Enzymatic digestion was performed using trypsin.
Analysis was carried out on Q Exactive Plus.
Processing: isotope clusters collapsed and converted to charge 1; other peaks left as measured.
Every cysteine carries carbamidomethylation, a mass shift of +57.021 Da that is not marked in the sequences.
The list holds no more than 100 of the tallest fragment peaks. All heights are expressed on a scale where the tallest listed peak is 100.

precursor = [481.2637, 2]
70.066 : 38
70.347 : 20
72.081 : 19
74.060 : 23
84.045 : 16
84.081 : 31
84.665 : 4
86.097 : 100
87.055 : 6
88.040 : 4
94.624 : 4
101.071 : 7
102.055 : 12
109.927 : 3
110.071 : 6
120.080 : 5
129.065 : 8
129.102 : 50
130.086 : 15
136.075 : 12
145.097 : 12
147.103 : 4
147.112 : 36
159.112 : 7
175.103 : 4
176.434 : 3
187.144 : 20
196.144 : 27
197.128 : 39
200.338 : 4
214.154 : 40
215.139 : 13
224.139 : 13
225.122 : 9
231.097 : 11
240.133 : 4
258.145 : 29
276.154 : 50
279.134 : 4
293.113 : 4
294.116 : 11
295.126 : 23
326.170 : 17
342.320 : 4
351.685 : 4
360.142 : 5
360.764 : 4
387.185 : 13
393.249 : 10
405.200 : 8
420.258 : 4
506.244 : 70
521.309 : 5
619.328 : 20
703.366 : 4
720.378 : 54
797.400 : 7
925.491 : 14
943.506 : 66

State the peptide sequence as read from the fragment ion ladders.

Charge 2+ and m/z 481.2637 put the neutral mass of the precursor at 960.513 Da.

y series, reading in from the C-terminus, initial value water plus a proton (19.018):
y1 147.112: +128.094 = K
y2 276.154: +129.042 = E
y3 405.200: +129.046 = E
y4 506.244: +101.044 = T
y5 619.328: +113.084 = L/I
y6 720.378: +101.050 = T
Subtract the last y ion from the whole peptide (MH+): 241.14 = possibly L/I + Q (order not shown)

These steps get as far as (241.14 Da)TLTEEK, leaving the gaps open. L stands for leucine or isoleucine, which have the same mass.

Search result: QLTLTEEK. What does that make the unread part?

QL weighs 241.143, for the gap of 241.14.
Peptide mass: 960.513 Da (calculated).

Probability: 99%
Fragment annotation:
mz,ion
74.060,immonium T
84.045,immonium E-H2O
84.081,immonium K-NH3
86.097,immonium L/I
101.071,a1
102.055,immonium E
129.102,y1-H2O
130.086,y1-NH3
147.112,y1
187.144,int. LT-CO
197.128,int. LT-H2O
214.154,a2
215.139,int. LT
224.139,b2-H2O
225.122,b2-NH3
231.097,int. TE
258.145,y2-H2O
276.154,y2
326.170,b3-NH3
351.685,y6-H2O^2
360.142,int. TEE
387.185,y3-H2O
405.200,y3
506.244,y4
619.328,y5
720.378,y6
797.400,b7-H2O